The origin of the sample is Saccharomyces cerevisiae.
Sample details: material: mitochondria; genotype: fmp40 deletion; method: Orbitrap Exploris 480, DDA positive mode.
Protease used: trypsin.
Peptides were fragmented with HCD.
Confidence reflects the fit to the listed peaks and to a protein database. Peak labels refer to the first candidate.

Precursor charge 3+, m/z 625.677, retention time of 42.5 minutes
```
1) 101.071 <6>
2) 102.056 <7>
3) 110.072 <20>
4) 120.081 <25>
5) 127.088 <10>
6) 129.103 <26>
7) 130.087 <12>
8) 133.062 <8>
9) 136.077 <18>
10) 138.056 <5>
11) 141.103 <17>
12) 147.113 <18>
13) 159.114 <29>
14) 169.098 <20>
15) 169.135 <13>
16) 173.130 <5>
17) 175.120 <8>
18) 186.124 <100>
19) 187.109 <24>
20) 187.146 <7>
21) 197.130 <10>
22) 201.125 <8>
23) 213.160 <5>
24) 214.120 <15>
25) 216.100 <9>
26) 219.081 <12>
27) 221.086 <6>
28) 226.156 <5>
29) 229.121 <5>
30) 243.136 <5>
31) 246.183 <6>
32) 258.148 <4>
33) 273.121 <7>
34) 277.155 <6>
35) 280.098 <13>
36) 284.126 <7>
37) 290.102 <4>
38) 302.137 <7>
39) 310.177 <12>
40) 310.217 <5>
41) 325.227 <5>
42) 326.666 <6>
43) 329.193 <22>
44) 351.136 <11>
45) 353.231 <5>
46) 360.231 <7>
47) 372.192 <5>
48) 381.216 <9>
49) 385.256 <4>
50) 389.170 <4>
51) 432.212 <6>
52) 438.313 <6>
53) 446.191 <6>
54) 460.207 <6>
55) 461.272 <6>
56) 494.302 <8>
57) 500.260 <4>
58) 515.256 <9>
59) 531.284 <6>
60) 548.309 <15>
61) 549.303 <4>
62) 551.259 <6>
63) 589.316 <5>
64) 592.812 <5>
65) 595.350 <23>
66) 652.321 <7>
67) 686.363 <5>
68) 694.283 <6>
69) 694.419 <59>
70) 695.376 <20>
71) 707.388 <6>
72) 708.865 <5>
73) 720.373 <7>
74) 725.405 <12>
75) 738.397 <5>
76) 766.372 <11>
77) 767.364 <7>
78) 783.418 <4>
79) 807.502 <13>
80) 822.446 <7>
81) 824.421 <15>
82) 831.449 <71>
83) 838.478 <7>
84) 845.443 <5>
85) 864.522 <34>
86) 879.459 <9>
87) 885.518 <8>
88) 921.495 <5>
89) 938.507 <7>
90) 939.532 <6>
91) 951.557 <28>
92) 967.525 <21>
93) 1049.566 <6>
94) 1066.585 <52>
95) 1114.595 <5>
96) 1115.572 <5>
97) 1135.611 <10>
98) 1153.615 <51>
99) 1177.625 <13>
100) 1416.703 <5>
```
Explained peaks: 102.056 = imm. E, 120.081 = imm. F, 129.103 = y1-H2O, 130.087 = y1-NH3, 147.113 = y1, 186.124 = a2, 214.120 = b2, 246.183 = y2, 258.148 = int(GVT), 353.231 = int(PVR), 360.231 = y3, 461.272 = y4, 531.284 = y5-NH3, 548.309 = y5, 589.316 = y11-NH3²⁺, 695.376 = y6, 720.373 = b7-H2O, 738.397 = b7, 822.446 = y15-H2O²⁺, 824.421 = y7, 831.449 = y15²⁺, 921.495 = b9-NH3, 938.507 = b9, 1177.625 = y11-NH3
Call: NVPVRDGVTIEFSTNVK
Reliability: 90%
Alternative assignments: none in contention
Modifications: none